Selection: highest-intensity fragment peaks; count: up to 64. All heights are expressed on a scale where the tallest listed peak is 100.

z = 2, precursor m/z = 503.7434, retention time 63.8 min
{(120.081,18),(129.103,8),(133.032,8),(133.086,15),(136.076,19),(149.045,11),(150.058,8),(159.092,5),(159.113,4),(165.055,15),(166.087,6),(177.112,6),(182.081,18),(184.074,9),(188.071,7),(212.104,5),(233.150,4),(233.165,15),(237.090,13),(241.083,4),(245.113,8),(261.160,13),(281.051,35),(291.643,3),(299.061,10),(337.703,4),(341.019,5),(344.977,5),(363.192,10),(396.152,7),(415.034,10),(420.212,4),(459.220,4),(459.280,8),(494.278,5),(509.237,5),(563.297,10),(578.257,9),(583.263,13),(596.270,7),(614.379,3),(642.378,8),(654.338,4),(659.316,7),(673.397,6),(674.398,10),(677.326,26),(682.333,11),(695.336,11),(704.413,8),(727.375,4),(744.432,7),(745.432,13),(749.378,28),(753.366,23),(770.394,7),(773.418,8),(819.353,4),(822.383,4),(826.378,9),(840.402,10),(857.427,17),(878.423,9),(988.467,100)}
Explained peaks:
y(1) +M	150.058
y(2) +S	237.090
y(5) +RVA	563.297
y(6) +W	749.378
y(7) +E	878.423
b(6)	770.394
b(7) +S	857.427
b(2)-NH3	241.083
b(4)-NH3	583.263
b(4)-H2O^2	291.643
b(5)-NH3	682.333
b(6)-NH3	753.366
b(7)-NH3	840.402
b(7)-H2O^2	420.212
Imm-W	159.092
What it could be: {"QEWRVASM": "very strong"}
Elemental formula: C43H67N13O13S
Error: +2.0 ppm
Explained intensity: 23%
Cleavages seen: 5 of 7
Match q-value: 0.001
Organism: Homo sapiens
Measured neutral mass: 1005.472 Da
Order taken from the database: R4-A6
Probable second peptide in the scan: EEHLSVMY/2 at m/z 504.23, with y(1) 182.081, b(3) 396.152, b(4) 509.237, b(5) 596.270, b(6) 695.336, b(7) 826.378

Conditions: Origin (species): Homo sapiens. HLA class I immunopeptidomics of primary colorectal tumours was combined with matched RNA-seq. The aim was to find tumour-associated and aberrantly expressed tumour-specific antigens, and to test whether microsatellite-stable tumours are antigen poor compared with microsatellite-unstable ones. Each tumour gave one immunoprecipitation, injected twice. Conditions of this sample: material: primary tumor tissue (large intestine); clinical group: colorectal adenocarcinoma; extract: HLA class I peptides (W6/32 immunoprecipitation). No protease was used to prepare these peptides. Source instrument: Orbitrap Ascend.